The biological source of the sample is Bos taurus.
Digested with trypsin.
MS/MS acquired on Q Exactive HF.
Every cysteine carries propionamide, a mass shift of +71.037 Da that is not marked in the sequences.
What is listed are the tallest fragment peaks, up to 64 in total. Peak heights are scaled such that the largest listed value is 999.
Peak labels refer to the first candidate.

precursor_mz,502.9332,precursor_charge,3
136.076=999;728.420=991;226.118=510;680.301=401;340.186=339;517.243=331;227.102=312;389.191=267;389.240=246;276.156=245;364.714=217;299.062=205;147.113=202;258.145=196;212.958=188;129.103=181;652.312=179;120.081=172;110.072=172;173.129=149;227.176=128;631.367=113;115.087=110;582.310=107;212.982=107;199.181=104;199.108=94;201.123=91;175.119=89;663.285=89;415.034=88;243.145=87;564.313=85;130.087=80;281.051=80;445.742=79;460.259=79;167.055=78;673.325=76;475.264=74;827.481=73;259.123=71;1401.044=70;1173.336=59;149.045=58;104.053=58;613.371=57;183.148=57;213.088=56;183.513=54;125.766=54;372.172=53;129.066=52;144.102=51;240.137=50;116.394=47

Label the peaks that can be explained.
[(147.11, "y1 +K"), (276.16, "y2 +E"), (389.24, "y3 +L"), (631.37, "y5 +EI"), (728.42, "y6 +P"), (364.71, "y6++"), (827.48, "y7 +V"), (129.07, "b2 +AG"), (517.24, "b5 +YPQ"), (680.30, "b6 +Y"), (129.10, "y1-H2O"), (130.09, "y1-NH3"), (258.15, "y2-H2O"), (663.29, "b6-NH3"), (652.31, "a6"), (199.11, "PE-CO internal"), (199.18, "IL-CO internal"), (226.12, "PQ internal"), (227.10, "PE internal"), (227.18, "IL internal"), (340.19, "PEI internal"), (582.31, "PEILE internal"), (136.08, "immonium Y")]

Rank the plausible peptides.
AGYPQYVPEILEK
Probability correct: 99%